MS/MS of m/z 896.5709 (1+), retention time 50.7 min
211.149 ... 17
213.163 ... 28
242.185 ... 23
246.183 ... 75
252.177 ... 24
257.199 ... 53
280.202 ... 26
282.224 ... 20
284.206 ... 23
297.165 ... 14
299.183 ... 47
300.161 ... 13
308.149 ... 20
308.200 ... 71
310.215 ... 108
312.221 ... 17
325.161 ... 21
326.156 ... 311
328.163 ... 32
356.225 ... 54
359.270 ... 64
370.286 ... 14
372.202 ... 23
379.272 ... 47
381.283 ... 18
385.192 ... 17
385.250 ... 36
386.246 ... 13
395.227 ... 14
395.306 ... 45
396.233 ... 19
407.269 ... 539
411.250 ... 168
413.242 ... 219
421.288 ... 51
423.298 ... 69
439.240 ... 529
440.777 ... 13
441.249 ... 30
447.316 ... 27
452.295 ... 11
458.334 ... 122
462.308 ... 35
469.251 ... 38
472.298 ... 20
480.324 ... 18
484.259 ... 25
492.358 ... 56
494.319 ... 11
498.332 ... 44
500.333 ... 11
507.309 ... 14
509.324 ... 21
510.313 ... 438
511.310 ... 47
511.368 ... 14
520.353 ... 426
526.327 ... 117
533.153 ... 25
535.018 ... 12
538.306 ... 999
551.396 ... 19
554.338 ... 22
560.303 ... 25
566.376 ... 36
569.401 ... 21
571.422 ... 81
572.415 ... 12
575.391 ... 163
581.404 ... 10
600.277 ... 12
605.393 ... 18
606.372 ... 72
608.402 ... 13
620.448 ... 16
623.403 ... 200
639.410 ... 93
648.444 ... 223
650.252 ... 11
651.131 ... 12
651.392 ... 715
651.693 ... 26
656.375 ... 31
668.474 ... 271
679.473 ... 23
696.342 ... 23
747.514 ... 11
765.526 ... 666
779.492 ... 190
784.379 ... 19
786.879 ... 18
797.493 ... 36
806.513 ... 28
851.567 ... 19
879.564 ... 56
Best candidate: MPPLVIKV, 99%
Modifications: none; Error: +7.9 ppm; Share of listed intensity explained: 74%; Backbone bonds with an ion: 7 of 7; Source protein: Myoferlin (MYOF, Q9NZM1); Location: 1370-1377; Observed mass: 895.564 Da
Assignments: {"211.149": "int PL", "213.163": "int LV", "242.185": "int IK", "246.183": "y2", "308.200": "int PPL", "310.215": "int PLV", "326.156": "b3", "359.270": "y3", "407.269": "int PPLV", "411.250": "a4", "423.298": "int PLVI", "439.240": "b4", "458.334": "y4", "510.313": "a5", "511.310": "a5 isotope", "520.353": "int PPLVI", "538.306": "b5", "551.396": "int PLVIK", "571.422": "y5", "623.403": "a6", "648.444": "int PPLVIK", "651.392": "b6", "668.474": "y6", "765.526": "y7", "779.492": "b7"}

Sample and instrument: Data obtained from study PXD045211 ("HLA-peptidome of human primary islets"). Source organism: Homo sapiens. Conditions of this sample: material: pancreatic islets; clinical group: non-diabetic donor; treatment: none (untreated); extract: HLA class I-bound peptides (W6/32 immunoprecipitation). Which protease was used? None; the peptides were measured undigested. The experiment used timsTOF SCP as its mass spectrometer.